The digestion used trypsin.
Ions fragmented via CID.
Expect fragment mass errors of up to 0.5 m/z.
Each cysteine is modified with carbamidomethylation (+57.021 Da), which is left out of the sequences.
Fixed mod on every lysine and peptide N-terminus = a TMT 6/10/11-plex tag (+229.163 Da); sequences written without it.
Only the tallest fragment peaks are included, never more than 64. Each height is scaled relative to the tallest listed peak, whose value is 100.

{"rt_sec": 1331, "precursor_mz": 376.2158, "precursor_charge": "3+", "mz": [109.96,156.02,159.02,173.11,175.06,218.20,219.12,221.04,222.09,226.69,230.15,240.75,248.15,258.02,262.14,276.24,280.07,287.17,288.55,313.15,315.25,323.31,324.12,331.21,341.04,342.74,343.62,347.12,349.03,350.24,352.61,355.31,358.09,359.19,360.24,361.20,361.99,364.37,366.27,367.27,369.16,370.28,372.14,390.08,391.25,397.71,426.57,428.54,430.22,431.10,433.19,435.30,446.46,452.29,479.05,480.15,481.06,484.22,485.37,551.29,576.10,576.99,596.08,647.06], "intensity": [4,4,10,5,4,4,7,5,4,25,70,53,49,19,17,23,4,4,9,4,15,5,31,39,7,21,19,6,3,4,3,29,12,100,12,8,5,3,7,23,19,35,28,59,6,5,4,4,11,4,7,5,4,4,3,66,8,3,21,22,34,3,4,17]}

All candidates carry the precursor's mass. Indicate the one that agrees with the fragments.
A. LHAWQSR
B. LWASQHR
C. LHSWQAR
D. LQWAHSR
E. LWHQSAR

A (LHAWQSR).

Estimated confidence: near certain, 98%
Fragment annotation:
109.96	immonium H
159.02	immonium W
175.06	y1
240.75	b2 2+
262.14	y2
276.24	b3 2+
288.55	y4 2+
315.25	a1 or y5-H2O 2+
324.12	y5 2+
369.16	b4 2+
370.28	precursor-H2O 3+
372.14	y3-H2O
390.08	y3
391.25	y3 M+1
433.19	b5 2+
452.29	a2
480.15	b2
481.06	b2 M+1
551.29	b3
576.10	y4
576.99	y4 M+1
647.06	y5